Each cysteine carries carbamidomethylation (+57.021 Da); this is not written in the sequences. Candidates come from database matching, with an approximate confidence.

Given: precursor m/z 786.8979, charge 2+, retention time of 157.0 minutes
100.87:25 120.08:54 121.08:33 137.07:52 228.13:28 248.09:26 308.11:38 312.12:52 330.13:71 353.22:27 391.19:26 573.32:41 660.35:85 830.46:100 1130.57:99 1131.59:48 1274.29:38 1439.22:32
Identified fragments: 573.32: y(5), 660.35: y(6), 830.46: y(8), 1130.57: y(10), 330.13: b(3), 312.12: b(3)-H2O, 228.13: int(IN)
Rank 1: EEAINWGLSGPMLR (90%)
Modified residues: none
Molecular formula: C69H109N19O21S
Monoisotopic mass: 1571.7766 Da
Precursor error: +2.9 ppm
Bond coverage: 5 of 13
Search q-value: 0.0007
Protein match: NAD(P)H-quinone oxidoreductase subunit H, chloroplastic (ndhH, Q6YXP7)
Order not fixed by the main ion series: E1-A3, N5-W6, G7-L8, G10-R14

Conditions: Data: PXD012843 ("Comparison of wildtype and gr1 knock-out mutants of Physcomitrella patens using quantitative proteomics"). Source species: Physcomitrium patens. Conditions of this sample: material: protonema; treatment: low light; mixed genotypes: wild type background (plastid roGFP2 sensor line) and gr1 knockout. The peptides result from digestion with trypsin. Instrument: Q Exactive; fragmentation: HCD.